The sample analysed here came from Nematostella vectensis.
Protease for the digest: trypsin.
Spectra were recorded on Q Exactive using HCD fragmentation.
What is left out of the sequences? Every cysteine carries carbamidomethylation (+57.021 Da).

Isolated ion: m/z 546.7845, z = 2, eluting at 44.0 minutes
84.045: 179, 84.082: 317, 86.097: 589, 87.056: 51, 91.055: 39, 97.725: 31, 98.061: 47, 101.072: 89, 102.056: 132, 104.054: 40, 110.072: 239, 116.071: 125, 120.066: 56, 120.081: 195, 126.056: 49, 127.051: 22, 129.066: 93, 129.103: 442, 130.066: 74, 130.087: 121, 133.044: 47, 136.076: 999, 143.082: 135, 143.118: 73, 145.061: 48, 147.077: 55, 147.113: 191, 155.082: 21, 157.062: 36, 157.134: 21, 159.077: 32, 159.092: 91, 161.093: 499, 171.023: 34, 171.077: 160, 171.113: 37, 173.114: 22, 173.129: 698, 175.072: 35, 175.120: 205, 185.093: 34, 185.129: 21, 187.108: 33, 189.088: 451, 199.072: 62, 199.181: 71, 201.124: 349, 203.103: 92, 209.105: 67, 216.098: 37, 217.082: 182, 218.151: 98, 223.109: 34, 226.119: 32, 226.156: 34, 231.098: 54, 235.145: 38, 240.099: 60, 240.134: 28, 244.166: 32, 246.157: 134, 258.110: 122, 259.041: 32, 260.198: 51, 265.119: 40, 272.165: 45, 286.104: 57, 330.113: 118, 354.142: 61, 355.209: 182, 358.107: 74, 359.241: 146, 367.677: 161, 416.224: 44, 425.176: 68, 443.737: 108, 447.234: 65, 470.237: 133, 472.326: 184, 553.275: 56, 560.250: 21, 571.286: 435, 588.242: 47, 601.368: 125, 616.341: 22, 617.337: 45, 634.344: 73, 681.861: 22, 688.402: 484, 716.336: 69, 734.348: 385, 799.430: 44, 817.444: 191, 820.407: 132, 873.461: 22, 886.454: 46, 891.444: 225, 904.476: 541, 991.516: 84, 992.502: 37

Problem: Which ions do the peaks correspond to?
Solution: [(84.05, "imm(E-H2O)"), (86.10, "imm(L/I)"), (102.06, "imm(E)"), (161.09, "a_2"), (171.08, "b_2-H2O"), (175.12, "y_1"), (189.09, "b_2"), (246.16, "y_2"), (258.11, "b_3-H2O"), (359.24, "y_3"), (443.74, "y_8-H2O^2+"), (472.33, "y_4"), (601.37, "y_5"), (688.40, "y_6"), (799.43, "y_7-H2O"), (817.44, "y_7"), (904.48, "y_8"), (991.52, "y_9")]

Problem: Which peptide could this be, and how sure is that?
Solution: TSSESEILAR
Confidence: 0.99